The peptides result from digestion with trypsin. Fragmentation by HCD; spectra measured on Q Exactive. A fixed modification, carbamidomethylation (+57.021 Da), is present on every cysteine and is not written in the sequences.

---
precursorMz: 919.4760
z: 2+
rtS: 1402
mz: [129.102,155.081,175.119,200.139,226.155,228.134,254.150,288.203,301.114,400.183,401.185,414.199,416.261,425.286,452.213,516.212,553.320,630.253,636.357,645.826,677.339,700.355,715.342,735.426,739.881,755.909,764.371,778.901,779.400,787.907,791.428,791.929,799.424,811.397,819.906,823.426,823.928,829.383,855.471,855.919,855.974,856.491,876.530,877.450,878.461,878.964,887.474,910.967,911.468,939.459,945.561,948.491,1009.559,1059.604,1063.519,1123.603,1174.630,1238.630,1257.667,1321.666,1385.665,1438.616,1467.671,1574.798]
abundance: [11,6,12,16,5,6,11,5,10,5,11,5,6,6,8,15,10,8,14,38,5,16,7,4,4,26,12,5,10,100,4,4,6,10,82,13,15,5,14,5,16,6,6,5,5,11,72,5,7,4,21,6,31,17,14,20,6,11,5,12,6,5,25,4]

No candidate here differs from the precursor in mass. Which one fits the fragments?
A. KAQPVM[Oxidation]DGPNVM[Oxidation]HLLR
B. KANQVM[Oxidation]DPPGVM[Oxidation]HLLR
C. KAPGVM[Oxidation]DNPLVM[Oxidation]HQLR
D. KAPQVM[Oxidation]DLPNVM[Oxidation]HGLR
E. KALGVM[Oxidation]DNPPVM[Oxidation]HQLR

Final answer: C, KAPGVM[Oxidation]DNPLVM[Oxidation]HQLR.

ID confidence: 99%
Explained peaks: 175.119 y1 | 200.139 b2 | 254.150 internal PGV | 288.203 y2 | 401.185 internal PGVM[Oxidation] | 416.261 y3 | 516.212 internal PGVM[Oxidation]D | 553.320 y4 | 630.253 internal PGVM[Oxidation]DN | 636.357 y5-64 | 700.355 y5 | 715.342 b7 | 735.426 y6-64 | 787.907 y14-64^2 | 799.424 y6 | 811.397 y14-17^2 | 819.906 y14^2 | 829.383 b8 | 887.474 prec-64^2 | 910.967 prec-17^2 | 911.468 prec-17^2 isotope | 945.561 y8-64 | 1009.559 y8 | 1059.604 y9-64 | 1123.603 y9 | 1174.630 y10-64 | 1238.630 y10 | 1321.666 y11-64 | 1385.665 y11